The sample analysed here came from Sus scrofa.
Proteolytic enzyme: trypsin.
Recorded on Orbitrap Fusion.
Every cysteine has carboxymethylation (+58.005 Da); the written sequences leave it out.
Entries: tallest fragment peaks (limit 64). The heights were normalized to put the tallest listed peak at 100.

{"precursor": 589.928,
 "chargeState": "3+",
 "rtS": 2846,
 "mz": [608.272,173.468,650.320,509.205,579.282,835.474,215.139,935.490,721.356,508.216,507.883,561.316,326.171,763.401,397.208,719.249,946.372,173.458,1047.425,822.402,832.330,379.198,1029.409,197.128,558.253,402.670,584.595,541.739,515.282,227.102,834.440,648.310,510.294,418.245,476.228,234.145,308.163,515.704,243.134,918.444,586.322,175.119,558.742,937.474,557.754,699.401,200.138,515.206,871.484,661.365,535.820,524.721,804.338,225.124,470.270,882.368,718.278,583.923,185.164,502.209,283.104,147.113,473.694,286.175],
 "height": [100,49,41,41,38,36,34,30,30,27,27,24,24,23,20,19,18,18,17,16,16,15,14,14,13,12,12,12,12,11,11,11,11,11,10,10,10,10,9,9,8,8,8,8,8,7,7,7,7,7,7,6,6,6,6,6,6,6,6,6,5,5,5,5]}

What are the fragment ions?
147.113 y1, 234.145 y2, 509.205 y4, 608.272 y5, 721.356 y6, 822.402 y7, 719.249 b6, 832.330 b7, 946.372 b8, 473.694 b8(2+), 1047.425 b9, 918.444 y8-18, 1029.409 b9-18, 515.206 b9-18(2+), 515.704 b9-17(2+), 804.338 a7, 583.923 parent-18(3+)

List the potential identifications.
FDM(+15.99)HGDINTIVCNSK - 0.99

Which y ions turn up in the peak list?
y1, y2, y4, y5, y6 and y7.

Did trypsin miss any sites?
No missed cleavages.

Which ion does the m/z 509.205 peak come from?
At m/z 509.205: y4, corresponding to the last 4 residues (CNSK), charge 1+.

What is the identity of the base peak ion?
m/z 608.272 is due to y5, that is, the last 5 residues (VCNSK), charge 1+.